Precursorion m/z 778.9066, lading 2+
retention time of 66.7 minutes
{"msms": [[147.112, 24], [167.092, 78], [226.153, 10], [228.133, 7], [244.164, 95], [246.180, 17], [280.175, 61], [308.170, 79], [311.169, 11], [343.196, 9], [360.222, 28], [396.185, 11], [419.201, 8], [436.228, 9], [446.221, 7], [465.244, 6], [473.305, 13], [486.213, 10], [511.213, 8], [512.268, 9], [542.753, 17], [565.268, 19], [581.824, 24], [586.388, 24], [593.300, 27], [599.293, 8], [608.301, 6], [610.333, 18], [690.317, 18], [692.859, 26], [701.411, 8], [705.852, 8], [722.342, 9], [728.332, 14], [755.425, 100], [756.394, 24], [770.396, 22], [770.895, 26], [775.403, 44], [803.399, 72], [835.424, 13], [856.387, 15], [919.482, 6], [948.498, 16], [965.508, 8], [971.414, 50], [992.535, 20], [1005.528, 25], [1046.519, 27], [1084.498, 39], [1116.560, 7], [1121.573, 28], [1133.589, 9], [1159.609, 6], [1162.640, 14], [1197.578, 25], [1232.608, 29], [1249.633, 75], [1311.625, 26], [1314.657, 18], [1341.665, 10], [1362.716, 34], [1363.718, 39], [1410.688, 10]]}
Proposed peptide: H[Carbamidomethyl]LQEYQDLLNVK
Match confidence: 0.75
Also possible: [Carbamidomethyl]-HLQEYQDLLNVK (0.10)
Too few site-determining ions to place the modification firmly.
Taxon: Homo sapiens
Fragment matches for the first candidate: 147.112 -> y1 | 167.092 -> a1 | 228.133 -> LN internal | 246.180 -> y2 | 280.175 -> a2 | 308.170 -> b2 | 343.196 -> y3-NH3 | 360.222 -> y3 | 419.201 -> b3-NH3 | 436.228 -> b3 | 473.305 -> y4 | 486.213 -> b7(2+) | 542.753 -> b8(2+) | 565.268 -> b4 | 586.388 -> y5 | 599.293 -> b9(2+) | 701.411 -> y6 | 705.852 -> b11(2+) | 728.332 -> b5 | 770.396 -> precursor-NH3(2+) | 770.895 -> precursor-NH3(2+) iso1 | 856.387 -> b6 | 971.414 -> b7 | 992.535 -> y8 | 1084.498 -> b8 | 1121.573 -> y9 | 1197.578 -> b9 | 1232.608 -> y10-NH3 | 1249.633 -> y10 | 1311.625 -> b10 | 1362.716 -> y11 | 1363.718 -> y11 iso1 | 1410.688 -> b11

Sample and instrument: Taxon: Homo sapiens. Enzymatic digestion was performed using trypsin. Acquisition: HCD on Orbitrap Fusion Lumos.